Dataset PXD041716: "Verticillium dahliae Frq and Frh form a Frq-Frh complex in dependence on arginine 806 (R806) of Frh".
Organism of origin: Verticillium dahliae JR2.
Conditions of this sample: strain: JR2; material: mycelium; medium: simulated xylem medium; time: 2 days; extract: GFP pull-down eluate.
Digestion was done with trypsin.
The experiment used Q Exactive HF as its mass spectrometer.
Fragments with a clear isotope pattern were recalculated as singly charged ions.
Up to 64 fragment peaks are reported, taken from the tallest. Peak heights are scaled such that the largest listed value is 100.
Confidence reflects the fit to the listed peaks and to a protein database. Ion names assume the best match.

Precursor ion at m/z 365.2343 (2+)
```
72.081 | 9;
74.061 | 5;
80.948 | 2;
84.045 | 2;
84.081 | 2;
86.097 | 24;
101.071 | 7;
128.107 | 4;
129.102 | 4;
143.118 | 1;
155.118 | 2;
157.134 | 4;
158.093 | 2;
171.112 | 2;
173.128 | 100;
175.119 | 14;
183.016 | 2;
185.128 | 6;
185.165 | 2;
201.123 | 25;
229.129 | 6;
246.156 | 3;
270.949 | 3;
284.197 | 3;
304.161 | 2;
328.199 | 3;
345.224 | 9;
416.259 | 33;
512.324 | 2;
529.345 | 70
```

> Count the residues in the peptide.
7 residues in total.

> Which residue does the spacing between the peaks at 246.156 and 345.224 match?
They sit 99.068 apart, and that matches valine (V) (residue mass 99.068).

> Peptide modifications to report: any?
No modifications to list.

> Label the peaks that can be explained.
173.13 a2, 529.35 y5, 416.26 y4, 201.12 b2, 86.10 Imm-L/I, 175.12 y1, 345.22 y3, 72.08 Imm-V, 229.13 y2-NH3, 185.13 internal IA, 74.06 a1, 157.13 internal IA-CO, 246.16 y2, 328.20 y3-NH3, 284.20 internal VIA, 158.09 y1-NH3, 512.32 y5-NH3, 171.11 internal AV, 143.12 internal AV-CO

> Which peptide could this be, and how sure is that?
TVIAVAR
Probability: 99%
Runners-up: none

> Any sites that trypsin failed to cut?
Zero missed sites.

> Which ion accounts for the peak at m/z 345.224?
The identity of the m/z 345.224 peak is y3: the last 3 residues (VAR), charge 1+.

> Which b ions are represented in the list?
b2.

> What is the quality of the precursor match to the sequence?
Theoretical m/z 365.2345; mass error -0.6 ppm.